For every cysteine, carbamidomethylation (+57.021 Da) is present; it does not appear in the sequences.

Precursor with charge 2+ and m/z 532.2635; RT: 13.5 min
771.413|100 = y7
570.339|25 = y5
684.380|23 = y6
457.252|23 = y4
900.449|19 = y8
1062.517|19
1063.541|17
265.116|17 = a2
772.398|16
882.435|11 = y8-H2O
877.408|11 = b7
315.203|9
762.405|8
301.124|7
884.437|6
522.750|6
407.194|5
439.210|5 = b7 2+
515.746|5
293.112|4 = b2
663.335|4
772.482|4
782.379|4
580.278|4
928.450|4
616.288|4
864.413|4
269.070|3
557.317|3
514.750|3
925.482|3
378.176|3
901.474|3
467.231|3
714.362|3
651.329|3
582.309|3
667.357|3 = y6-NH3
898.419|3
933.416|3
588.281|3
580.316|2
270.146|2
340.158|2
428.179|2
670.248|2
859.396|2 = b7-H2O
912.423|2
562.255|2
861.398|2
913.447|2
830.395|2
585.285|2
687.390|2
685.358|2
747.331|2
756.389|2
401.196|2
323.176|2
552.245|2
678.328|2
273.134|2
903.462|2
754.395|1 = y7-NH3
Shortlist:
1. YESNINRPA (very strong, 99%)
Elemental formula: C45H70N14O16
Monoisotopic mass: 1062.5094 Da
Matched intensity: 54%
Backbone bonds with an ion: 6 of 8
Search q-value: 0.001
Protein: Alpha-ketoglutarate decarboxylase (SAMN05444388_101693, A0A1M5H4P3)

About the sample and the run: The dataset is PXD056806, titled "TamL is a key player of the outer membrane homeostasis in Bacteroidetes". This one is from Flavobacterium johnsoniae. Experimental condition: medium: CYE medium. The digestion used trypsin. What were the spectra measured on? timsTOF Pro.